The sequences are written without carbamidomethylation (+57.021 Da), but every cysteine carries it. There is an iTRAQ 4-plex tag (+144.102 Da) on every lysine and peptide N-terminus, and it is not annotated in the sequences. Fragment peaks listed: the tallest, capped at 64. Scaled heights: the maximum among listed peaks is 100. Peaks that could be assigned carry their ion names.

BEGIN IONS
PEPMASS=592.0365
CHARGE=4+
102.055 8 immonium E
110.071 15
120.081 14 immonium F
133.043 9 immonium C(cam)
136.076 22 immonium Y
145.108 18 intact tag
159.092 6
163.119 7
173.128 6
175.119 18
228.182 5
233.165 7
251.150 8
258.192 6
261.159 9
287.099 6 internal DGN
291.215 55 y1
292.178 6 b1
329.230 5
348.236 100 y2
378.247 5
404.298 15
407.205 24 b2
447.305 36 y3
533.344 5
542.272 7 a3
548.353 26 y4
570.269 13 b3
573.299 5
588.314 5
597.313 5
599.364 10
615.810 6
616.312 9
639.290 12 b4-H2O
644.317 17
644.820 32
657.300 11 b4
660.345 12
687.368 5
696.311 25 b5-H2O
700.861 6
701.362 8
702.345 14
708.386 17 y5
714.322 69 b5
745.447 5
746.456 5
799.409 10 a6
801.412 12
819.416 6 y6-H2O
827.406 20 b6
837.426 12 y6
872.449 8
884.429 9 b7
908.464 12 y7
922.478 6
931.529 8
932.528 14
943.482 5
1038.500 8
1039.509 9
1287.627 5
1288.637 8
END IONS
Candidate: FDYSGIGSSDGNLAECTVGK
Probability: 99%
Mods: only the fixed ones
Theoretical neutral mass: 2364.1147 Da
Error: +0.9 ppm
Cleavages seen: 14 of 19
Organism: Mus musculus
Order taken from the database: S8-L13

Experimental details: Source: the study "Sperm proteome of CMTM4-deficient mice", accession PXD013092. The biological source of the sample is Mus musculus. Peptides were generated by digestion with trypsin. Spectrometer: Q Exactive.